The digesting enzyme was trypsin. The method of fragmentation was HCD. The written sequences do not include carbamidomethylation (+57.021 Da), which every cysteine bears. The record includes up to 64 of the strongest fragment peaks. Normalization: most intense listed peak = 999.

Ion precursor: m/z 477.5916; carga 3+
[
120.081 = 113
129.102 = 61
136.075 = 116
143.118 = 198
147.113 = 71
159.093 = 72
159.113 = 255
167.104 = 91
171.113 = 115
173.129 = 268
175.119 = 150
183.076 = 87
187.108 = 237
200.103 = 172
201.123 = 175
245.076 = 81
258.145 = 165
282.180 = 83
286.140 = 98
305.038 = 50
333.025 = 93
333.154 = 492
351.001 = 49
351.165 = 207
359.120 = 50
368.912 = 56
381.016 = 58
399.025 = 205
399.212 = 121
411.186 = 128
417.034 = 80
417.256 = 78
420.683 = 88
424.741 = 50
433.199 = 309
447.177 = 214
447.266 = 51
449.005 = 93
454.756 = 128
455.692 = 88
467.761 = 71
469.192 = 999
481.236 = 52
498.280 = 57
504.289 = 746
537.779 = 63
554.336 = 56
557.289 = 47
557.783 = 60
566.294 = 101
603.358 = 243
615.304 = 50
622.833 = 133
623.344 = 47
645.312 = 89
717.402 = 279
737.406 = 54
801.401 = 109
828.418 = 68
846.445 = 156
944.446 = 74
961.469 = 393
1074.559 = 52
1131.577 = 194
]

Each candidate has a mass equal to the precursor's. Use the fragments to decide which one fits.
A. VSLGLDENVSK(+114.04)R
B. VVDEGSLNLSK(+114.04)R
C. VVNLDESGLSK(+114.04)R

A, i.e. VSLGLDENVSK(+114.04)R. Match counts for b and y ions: 15 for A, 3 for B and 3 for C.

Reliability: confident, 99%
Assigned peaks: 175.119 = y1 +R; 417.256 = y2 +K(+114.04); 504.289 = y3 +S; 603.358 = y4 +V; 717.402 = y5 +N; 846.445 = y6 +E; 961.469 = y7 +D; 481.236 = y7^2+; 1074.559 = y8 +L; 537.779 = y8^2+; 1131.577 = y9 +G; 566.294 = y9^2+; 622.833 = y10^2+ +L; 187.108 = b2 +VS; 828.418 = b8; 944.446 = y7-17; 557.289 = y9-18^2+; 557.783 = y9-17^2+; 282.180 = b3-18; 159.113 = a2; 258.145 = int(SLG); 286.140 = int(GLD); 359.120 = int(DEN); 623.344 = y10^2+ isotope